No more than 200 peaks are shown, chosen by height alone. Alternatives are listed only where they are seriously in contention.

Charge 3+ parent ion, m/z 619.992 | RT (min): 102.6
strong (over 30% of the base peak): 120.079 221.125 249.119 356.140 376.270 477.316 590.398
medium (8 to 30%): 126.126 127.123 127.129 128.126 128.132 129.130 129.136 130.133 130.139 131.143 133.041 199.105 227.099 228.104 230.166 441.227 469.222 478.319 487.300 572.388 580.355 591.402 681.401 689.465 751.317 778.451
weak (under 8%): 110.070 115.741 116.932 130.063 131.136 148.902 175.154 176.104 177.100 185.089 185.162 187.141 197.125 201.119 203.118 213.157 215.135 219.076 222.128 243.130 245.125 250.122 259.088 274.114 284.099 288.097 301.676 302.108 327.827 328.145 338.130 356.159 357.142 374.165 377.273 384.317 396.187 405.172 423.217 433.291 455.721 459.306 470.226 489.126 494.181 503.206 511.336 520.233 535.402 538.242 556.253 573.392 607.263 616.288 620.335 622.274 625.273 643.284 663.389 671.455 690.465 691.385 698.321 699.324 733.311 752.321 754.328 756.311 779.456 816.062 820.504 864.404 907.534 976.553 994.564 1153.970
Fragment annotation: 376.270 y_1 +K(tmt), 477.316 y_2 +T, 590.398 y_3 +L, 689.465 y_4 +V, 820.504 y_5 +M, 907.534 y_6 +S, 994.564 y_7 +S, 249.119 b_2 +TF, 396.187 b_3 +F, 622.274 b_5 +PE, 751.317 b_6 +E, 864.404 b_7 +I, 459.306 y_2-H2O, 572.388 y_3-H2O, 671.455 y_4-H2O, 976.553 y_7-H2O, 733.311 b_6-H2O, 221.125 a_2, 185.162 internal VL-CO, 187.141 internal LT-CO, 197.125 internal LT-H2O, 199.105 internal PE-CO, 201.119 internal IS, 213.157 internal VL, 215.135 internal LT, 219.076 internal SM, 227.099 internal PE, 243.130 internal EI, 245.125 internal FP, 259.088 internal EE, 338.130 internal PEE-H2O, 356.140 internal PEE, 374.165 internal FPE, 405.172 internal SSMV, 469.222 internal PEEI, 503.206 internal FPEE, 556.253 internal PEEIS, 643.284 internal PEEISS, 120.079 F immonium, 230.166 tag ion, 126.126 tag reporter, 127.123 tag reporter, 127.129 tag reporter, 128.126 tag reporter, 128.132 tag reporter, 129.130 tag reporter, 129.136 tag reporter, 130.133 tag reporter, 130.139 tag reporter, 131.136 tag reporter, 131.143 tag reporter, 222.128 a_2 M+1, 228.104 internal PE M+1, 250.122 b_2 M+1, 357.142 internal PEE M+1, 377.273 y_1 M+1, 470.226 internal PEEI M+1, 478.319 y_2 M+1, 573.392 y_3-H2O M+1, 591.402 y_3 M+1, 690.465 y_4 M+1, 752.321 b_6 M+1
Assignment: TFFPEEISSMVLTK(tmt) (confidence 99%)
Intensity explained: 83%
Bond coverage: 11 of 13
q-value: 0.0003
Observed mass: 1856.954 Da
Order taken from the database: T1-F2, P4-E5

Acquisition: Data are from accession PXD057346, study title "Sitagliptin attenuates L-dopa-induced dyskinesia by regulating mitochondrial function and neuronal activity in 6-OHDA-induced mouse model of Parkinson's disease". Organism: Mus musculus. Sample details: run type: fraction series; material: striatum; mixed conditions: vehicle + L-dopa and sitagliptin + L-dopa; fraction: fraction 07. The digest was prepared with trypsin. Fragmentation was carried out by HCD, with Orbitrap Exploris 240 as the instrument.